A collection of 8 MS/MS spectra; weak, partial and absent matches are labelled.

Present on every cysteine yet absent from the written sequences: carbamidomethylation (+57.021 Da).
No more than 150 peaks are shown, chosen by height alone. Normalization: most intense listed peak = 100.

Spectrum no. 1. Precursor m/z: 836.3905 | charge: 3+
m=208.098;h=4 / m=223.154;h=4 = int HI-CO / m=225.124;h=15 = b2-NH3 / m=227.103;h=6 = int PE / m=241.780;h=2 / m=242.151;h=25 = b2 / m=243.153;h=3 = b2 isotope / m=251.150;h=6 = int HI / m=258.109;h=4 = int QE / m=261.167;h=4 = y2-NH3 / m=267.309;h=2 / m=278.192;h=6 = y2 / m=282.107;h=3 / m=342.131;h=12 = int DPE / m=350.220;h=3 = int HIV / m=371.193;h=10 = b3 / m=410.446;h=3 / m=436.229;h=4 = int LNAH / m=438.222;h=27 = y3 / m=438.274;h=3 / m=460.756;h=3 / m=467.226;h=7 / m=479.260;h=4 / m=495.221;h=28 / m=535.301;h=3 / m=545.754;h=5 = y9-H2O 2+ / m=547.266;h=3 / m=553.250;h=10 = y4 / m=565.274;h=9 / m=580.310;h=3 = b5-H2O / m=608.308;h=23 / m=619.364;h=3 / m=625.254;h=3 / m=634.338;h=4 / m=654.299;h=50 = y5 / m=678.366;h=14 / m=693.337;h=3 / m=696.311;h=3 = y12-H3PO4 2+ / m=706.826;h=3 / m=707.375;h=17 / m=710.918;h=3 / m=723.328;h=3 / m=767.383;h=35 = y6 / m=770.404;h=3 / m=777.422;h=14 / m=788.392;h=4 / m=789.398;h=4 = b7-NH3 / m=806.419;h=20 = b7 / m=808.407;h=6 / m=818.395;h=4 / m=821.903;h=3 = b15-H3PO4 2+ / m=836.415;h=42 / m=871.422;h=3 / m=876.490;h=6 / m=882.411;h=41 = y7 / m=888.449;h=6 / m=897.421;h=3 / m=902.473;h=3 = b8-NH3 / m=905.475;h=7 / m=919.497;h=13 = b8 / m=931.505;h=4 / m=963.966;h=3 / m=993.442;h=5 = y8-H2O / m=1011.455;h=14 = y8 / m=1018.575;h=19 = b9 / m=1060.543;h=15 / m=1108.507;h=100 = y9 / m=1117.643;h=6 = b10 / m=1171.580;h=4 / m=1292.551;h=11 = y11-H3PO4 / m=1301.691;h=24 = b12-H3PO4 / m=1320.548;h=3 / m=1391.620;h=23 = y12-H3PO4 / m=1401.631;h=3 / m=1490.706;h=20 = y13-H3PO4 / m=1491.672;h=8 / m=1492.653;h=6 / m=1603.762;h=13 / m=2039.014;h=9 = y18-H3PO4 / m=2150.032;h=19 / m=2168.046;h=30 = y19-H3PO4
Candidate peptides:
1. LQELNAHIVVS(+79.97)DPEDITDCPR(+6.02) [secure, 99%]
Modified residues: phosphorylation on S11 and a heavy SILAC label on R21
Molecular formula: C96[13C]6H166N29O40PS
Bond coverage: 14 of 20
Organism: Homo sapiens

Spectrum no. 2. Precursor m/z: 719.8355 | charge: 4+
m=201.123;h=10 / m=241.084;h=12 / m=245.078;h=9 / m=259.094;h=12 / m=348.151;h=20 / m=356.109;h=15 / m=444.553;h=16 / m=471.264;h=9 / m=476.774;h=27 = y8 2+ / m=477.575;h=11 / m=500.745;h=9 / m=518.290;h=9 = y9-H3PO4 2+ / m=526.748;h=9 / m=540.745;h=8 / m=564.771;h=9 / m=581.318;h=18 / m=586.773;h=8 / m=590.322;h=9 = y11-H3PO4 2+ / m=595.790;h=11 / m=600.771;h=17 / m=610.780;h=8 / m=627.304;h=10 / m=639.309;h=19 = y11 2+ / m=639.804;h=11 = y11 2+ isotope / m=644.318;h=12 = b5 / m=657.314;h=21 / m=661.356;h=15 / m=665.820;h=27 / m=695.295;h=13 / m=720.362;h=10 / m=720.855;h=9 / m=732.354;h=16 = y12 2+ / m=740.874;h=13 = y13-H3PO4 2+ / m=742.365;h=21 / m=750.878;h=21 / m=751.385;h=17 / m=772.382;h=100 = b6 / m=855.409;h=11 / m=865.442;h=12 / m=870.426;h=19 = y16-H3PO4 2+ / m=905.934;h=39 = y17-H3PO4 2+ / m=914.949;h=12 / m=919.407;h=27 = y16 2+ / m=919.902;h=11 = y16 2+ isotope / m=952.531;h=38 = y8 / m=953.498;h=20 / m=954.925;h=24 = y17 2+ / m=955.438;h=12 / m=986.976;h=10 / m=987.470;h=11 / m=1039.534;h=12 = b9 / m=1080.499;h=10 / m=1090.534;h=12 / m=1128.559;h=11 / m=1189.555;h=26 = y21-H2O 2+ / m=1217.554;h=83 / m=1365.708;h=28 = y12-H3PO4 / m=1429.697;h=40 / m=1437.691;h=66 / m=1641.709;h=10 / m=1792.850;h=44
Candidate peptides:
1. LMVHYQPVAGSDDWGST(+79.97)PTEQGR(+6.02)PR(+6.02) [probable, 85%]
2. LMVHYQPVAGSDDWGS(+79.97)TPTEQGR(+6.02)PR(+6.02) [outside chance, 5%]
Too few site-determining ions to place the modification firmly.
Modified residues: phosphorylation on T17, a heavy SILAC label on R23 and a heavy SILAC label on R25
Molecular formula: C108[13C]12H183N36O42PS
Bond coverage: 7 of 24
Organism: Homo sapiens

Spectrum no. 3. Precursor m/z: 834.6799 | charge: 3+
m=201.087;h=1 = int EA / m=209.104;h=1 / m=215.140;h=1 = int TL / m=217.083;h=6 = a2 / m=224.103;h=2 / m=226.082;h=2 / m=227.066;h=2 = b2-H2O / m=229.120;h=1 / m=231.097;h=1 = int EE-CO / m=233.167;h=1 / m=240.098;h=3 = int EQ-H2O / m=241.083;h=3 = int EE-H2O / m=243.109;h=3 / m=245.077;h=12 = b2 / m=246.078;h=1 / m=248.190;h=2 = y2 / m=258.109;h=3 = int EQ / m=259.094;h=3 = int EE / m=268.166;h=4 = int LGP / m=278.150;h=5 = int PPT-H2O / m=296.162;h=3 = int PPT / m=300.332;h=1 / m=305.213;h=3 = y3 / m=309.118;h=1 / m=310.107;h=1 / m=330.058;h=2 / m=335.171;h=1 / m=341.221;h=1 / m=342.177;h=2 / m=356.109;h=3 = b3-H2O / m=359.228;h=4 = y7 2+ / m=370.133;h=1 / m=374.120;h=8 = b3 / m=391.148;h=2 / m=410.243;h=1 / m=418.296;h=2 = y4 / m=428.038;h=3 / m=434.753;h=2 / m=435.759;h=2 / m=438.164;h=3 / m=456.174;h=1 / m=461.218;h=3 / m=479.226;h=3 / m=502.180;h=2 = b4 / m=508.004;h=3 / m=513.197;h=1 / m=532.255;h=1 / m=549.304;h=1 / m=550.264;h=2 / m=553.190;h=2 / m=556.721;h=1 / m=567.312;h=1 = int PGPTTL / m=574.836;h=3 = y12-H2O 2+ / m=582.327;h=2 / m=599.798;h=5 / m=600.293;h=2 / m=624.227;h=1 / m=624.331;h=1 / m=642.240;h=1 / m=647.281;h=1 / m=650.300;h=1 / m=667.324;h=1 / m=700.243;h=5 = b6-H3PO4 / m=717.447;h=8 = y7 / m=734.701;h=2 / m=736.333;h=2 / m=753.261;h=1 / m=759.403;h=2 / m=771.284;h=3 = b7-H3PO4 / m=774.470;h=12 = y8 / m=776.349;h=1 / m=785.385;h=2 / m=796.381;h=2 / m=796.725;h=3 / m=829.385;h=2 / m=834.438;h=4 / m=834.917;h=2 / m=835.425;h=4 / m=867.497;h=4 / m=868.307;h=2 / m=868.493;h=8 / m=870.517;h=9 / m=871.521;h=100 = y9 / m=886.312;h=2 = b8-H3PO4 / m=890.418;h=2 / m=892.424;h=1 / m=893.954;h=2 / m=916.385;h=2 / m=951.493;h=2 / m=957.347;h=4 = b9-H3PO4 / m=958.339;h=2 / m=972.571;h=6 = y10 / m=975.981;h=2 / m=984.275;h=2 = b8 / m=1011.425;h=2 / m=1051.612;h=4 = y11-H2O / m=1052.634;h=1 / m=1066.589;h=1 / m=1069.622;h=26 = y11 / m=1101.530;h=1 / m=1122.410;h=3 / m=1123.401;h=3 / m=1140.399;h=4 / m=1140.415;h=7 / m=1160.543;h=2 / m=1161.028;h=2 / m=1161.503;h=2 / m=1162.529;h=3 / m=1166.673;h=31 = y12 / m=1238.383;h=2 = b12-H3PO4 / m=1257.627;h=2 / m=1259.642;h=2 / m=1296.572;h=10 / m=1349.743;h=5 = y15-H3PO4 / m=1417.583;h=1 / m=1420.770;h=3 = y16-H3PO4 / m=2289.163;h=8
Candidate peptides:
1. DEEQS(+79.97)EADAGS(+79.97)GPPTPGPTTLGPK(+4.03) [secure, 99%]
Modified residues: phosphorylation on S5, phosphorylation on S11 and a SILAC label on K24
Molecular formula: C97H150[2H]4N26O47P2
Bond coverage: 13 of 23
Organism: Homo sapiens

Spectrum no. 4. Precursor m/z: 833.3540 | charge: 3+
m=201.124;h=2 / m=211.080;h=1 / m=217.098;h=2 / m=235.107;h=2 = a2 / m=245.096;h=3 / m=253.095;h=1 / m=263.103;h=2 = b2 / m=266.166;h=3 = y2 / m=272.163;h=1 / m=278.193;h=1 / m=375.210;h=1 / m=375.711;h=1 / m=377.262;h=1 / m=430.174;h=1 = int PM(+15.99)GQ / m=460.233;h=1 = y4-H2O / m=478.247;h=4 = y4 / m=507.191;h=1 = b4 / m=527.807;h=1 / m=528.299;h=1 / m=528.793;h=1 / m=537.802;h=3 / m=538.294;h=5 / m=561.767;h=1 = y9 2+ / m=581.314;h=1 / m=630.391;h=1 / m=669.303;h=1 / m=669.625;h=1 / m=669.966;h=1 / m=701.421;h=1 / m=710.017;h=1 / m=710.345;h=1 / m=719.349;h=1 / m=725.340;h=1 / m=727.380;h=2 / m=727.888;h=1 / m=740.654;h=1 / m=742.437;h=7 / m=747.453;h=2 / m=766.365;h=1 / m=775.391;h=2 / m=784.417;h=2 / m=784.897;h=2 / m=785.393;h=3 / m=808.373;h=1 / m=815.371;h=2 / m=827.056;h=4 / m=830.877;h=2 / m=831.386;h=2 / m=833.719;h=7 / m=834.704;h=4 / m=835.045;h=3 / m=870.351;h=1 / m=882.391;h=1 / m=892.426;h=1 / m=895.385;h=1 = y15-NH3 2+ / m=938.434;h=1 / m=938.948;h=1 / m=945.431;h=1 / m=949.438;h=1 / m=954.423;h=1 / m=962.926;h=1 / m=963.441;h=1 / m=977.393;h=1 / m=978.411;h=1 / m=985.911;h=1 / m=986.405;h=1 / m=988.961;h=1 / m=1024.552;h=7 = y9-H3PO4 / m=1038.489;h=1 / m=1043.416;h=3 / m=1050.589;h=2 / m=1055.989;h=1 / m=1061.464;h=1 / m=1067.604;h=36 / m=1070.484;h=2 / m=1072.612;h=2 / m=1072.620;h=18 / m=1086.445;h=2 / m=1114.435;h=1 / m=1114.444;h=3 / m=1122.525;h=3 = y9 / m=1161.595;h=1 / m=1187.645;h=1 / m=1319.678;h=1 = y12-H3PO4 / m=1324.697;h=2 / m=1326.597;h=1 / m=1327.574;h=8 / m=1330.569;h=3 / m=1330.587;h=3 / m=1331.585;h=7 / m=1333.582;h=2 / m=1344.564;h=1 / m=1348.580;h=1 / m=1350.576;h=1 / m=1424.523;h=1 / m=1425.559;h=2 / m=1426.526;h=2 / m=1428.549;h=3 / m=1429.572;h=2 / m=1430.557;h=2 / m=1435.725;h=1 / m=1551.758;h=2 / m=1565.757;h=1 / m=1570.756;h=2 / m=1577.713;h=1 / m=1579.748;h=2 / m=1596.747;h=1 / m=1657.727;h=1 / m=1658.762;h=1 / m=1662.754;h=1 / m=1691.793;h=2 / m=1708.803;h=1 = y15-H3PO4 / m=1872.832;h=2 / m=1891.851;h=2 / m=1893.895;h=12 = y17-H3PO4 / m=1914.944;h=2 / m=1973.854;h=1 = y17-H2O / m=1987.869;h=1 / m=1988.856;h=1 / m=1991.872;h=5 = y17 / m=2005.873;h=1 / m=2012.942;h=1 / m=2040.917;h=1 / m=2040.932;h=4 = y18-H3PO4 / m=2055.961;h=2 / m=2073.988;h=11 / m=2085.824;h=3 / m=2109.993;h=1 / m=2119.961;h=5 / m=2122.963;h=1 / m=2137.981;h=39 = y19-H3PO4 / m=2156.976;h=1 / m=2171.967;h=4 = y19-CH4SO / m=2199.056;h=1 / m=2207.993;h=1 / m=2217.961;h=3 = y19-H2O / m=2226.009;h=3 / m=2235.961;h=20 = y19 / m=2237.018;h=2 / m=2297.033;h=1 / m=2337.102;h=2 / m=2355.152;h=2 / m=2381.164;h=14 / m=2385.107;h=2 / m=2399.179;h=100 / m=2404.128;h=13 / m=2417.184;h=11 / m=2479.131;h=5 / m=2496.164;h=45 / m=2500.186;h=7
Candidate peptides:
1. FDPM(+15.99)GQQTCSAHPAR(+6.02)FS(+79.97)PDDK(+4.03) [favoured, 70%]
2. other [outside chance, 30%]

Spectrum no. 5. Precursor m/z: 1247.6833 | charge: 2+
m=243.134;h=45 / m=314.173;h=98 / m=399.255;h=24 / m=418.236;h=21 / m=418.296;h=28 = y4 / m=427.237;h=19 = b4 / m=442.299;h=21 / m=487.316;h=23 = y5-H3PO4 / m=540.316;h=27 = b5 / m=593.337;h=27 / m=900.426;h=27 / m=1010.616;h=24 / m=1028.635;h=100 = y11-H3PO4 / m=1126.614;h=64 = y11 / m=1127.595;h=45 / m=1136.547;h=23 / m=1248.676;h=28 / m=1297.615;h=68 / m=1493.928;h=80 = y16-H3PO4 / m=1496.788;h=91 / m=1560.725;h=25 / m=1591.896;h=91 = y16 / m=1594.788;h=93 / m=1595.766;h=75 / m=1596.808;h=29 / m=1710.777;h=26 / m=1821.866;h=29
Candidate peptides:
1. LQANLTFDPAALLPGASPK(+4.03)S(+79.97)PGLK(+4.03) [probable, 85%]
2. other [outside chance, 15%]
Modified residues: a SILAC label on K19, phosphorylation on S20 and a SILAC label on K24
Molecular formula: C110H173[2H]8N28O35P
Bond coverage: 5 of 23
Organism: Homo sapiens

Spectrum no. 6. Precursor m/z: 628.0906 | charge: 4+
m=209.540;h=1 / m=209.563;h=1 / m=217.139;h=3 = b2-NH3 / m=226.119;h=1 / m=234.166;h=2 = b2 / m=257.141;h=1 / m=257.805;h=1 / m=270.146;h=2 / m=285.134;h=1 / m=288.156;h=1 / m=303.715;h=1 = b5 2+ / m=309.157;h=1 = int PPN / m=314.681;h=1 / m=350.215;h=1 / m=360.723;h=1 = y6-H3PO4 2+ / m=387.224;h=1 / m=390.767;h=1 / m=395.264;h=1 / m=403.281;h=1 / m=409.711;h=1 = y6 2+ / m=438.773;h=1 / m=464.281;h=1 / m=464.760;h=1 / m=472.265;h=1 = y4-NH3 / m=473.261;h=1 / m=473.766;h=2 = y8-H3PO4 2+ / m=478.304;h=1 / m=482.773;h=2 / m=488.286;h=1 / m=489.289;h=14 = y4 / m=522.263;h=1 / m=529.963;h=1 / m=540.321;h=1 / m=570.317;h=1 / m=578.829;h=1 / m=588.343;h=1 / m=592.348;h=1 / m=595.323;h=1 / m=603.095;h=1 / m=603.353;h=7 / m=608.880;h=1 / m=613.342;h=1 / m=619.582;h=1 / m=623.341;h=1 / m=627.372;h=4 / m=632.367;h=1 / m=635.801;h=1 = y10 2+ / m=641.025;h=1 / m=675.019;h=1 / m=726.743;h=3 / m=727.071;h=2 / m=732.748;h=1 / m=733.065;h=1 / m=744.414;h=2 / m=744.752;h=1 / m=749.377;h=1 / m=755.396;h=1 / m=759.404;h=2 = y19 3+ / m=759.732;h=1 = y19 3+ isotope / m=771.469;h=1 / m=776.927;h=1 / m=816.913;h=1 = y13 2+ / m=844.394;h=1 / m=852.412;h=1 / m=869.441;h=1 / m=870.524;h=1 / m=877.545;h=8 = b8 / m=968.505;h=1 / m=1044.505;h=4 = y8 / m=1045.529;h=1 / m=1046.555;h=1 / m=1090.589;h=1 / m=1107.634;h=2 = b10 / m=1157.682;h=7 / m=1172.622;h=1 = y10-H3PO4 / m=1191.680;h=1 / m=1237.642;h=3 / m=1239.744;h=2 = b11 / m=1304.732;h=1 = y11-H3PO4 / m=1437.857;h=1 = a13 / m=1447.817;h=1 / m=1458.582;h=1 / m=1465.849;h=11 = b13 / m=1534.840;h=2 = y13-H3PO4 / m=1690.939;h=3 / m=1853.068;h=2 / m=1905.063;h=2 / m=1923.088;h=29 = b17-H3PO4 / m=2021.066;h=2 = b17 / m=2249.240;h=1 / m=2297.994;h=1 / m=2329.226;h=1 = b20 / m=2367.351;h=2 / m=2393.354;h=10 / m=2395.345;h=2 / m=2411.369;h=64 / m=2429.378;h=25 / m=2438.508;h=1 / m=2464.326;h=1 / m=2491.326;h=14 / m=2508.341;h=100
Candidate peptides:
1. AR(+6.02)PLR(+6.02)VGDTEK(+4.03)PEPER(+6.02)S(+79.97)PPNR(+6.02) [probable, 90%]
Modified residues: a heavy SILAC label on R2, a heavy SILAC label on R5, a SILAC label on K11, a heavy SILAC label on R16, phosphorylation on S17 and a heavy SILAC label on R21
Molecular formula: C77[13C]24H166[2H]4N35O36P
Bond coverage: 9 of 20
Organism: Homo sapiens

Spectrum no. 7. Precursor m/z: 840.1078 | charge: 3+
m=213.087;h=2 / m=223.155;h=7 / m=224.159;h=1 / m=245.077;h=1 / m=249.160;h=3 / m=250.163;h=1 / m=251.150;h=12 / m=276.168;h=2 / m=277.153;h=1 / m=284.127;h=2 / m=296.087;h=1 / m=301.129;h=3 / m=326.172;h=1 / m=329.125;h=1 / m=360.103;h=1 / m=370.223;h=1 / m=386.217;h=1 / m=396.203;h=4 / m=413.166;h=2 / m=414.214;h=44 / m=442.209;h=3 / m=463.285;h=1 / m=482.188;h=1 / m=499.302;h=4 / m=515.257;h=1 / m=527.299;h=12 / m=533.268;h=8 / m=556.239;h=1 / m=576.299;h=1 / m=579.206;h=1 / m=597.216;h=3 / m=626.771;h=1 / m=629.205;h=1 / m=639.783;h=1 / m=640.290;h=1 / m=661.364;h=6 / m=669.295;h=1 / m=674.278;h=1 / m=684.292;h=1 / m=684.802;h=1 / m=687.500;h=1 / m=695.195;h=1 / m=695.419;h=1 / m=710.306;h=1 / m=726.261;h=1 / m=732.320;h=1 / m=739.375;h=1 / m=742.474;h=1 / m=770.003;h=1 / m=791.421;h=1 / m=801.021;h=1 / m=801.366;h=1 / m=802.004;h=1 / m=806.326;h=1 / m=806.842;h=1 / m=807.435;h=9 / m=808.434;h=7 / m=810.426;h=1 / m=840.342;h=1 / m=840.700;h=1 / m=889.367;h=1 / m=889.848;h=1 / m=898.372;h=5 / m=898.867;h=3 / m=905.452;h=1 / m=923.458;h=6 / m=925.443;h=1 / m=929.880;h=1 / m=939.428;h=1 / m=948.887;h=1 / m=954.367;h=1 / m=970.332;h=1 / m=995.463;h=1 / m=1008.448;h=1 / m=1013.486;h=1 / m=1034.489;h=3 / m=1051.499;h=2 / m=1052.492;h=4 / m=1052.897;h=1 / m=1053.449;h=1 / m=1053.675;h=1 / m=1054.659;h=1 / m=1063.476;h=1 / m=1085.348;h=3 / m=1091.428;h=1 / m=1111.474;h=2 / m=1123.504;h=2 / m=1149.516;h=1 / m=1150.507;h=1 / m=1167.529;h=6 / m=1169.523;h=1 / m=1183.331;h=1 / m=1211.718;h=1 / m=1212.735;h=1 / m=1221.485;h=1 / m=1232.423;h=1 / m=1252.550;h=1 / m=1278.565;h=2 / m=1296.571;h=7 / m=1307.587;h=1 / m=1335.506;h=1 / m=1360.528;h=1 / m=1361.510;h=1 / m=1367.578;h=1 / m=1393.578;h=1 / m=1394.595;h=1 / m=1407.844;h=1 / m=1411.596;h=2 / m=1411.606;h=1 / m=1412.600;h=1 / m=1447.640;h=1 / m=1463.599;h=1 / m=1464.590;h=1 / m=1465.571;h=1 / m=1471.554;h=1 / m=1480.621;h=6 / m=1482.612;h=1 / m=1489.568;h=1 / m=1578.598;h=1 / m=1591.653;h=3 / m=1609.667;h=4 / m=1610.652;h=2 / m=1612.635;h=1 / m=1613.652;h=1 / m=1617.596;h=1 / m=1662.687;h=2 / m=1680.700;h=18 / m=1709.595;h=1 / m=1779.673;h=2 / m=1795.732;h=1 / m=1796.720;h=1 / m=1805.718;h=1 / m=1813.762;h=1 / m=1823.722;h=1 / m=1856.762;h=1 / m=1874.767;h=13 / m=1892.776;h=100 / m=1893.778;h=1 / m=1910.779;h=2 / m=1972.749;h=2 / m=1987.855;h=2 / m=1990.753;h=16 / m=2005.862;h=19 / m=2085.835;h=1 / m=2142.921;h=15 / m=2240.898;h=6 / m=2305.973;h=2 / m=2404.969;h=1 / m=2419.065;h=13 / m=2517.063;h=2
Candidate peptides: unidentified

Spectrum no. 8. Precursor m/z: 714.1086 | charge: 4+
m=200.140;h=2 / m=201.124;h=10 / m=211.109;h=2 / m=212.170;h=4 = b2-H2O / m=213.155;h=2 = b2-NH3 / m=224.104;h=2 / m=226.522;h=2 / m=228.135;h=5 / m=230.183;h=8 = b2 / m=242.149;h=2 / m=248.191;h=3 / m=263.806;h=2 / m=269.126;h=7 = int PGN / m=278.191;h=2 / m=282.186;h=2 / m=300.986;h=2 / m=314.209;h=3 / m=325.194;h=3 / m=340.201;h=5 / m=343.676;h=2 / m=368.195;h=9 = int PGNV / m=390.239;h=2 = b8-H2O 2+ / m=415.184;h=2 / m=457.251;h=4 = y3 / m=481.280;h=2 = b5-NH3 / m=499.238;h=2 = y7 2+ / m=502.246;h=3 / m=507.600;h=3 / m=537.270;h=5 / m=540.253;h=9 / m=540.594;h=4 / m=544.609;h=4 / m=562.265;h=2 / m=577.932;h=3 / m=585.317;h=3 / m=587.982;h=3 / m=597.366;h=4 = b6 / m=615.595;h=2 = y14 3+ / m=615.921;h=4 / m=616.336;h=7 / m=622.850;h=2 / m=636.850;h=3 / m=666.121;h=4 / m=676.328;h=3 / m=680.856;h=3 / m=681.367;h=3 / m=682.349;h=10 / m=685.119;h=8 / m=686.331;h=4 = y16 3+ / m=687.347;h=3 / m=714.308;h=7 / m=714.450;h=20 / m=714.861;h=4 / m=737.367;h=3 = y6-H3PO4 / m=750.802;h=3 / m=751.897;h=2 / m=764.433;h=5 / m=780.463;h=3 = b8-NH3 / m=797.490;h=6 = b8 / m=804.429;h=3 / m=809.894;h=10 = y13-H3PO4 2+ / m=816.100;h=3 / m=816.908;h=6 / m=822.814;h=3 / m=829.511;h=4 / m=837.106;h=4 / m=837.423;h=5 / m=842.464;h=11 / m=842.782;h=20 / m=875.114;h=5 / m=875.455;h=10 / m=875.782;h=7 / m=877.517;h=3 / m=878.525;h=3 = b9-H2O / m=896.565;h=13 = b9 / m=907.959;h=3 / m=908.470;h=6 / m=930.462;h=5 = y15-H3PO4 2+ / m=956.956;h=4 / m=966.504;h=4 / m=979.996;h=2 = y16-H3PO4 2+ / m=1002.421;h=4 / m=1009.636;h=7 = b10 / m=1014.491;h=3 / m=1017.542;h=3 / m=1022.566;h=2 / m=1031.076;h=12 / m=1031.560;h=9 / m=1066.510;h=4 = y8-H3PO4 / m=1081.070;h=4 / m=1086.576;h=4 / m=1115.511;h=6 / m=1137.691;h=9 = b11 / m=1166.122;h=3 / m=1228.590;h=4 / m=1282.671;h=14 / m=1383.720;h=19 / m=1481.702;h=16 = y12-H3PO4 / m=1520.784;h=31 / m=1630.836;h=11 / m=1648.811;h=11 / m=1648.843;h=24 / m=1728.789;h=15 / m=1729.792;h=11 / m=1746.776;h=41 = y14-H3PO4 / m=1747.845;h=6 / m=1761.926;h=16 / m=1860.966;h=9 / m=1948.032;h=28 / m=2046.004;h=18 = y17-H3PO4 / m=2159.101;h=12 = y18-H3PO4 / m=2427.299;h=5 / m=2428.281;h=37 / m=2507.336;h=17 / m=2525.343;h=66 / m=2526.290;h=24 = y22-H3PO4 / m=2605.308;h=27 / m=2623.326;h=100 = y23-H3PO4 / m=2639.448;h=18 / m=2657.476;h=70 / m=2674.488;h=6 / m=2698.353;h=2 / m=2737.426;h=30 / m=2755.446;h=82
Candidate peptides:
1. K(+4.03)PPGNVISVIQHTNSLS(+79.97)R(+6.02)PNS(+79.97)FER(+6.02) [outside chance, 30%]
2. K(+4.03)PPGNVISVIQHT(+79.97)NSLSR(+6.02)PNS(+79.97)FER(+6.02) [outside chance, 25%]
3. K(+4.03)PPGNVISVIQHTNS(+79.97)LSR(+6.02)PNS(+79.97)FER(+6.02) [outside chance, 20%]
4. other [outside chance, 25%]
Too few site-determining ions to place the modification firmly.

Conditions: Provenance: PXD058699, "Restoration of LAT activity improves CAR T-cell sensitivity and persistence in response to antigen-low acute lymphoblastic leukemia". The material is from Homo sapiens. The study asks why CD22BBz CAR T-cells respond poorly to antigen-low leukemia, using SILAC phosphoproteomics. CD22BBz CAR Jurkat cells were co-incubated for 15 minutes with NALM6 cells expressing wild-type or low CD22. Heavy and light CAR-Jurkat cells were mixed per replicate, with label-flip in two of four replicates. Protease used: trypsin. Instrument | Q Exactive HF-X. Multiply charged fragments may be listed at their singly charged m/z, since the data were charge-deconvoluted.